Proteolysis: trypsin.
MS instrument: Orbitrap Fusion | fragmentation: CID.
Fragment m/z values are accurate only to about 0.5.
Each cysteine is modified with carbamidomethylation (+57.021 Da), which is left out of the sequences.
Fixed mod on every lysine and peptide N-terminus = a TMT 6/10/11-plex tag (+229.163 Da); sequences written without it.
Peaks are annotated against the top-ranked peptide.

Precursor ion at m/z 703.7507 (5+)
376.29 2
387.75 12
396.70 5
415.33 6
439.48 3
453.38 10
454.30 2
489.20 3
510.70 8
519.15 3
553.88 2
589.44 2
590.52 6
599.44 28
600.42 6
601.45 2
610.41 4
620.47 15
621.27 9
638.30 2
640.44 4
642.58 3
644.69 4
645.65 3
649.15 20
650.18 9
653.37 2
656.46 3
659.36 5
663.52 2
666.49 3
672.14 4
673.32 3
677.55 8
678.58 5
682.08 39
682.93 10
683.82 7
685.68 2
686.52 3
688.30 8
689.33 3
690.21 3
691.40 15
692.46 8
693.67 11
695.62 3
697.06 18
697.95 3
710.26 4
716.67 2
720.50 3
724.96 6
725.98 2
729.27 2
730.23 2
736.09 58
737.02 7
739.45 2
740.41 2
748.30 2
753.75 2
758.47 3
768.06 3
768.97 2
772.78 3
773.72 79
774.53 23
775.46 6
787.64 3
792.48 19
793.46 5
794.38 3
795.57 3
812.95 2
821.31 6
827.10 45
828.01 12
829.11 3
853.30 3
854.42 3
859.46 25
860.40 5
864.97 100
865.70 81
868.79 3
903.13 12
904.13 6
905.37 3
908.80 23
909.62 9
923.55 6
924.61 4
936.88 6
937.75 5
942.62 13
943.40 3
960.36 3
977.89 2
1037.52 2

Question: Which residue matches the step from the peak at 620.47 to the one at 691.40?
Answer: Subtraction gives 70.93, which matches the residue mass of alanine (A) (71.04).

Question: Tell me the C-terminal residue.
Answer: K (lysine).

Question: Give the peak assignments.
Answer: 376.29: y(1) +K, 736.09: y(16)^3, 773.72: y(17)^3 +L, 827.10: y(18)^3 +C, 864.97: y(19)^3 +N, 620.47: b(4), 691.40: b(5) +A, 792.48: b(6) +T, 923.55: b(7) +M, 1037.52: b(8) +N, 599.44: b(9)^2 +C, 908.80: y(13)^2 or y(20)^3, 692.46: b(5) M+1, 793.46: b(6) M+1, 924.61: b(7) M+1

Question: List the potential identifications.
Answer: ATSMATMNCLNDCFHILQLQHASHQK - 0.99

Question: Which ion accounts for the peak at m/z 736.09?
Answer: The identity of the m/z 736.09 peak is y(16)^3: the last 16 residues (NDCFHILQLQHASHQK), charge 3+.

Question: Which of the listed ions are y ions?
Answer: y1, y16, y17, y18 and y19.

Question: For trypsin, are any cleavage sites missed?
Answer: There are none.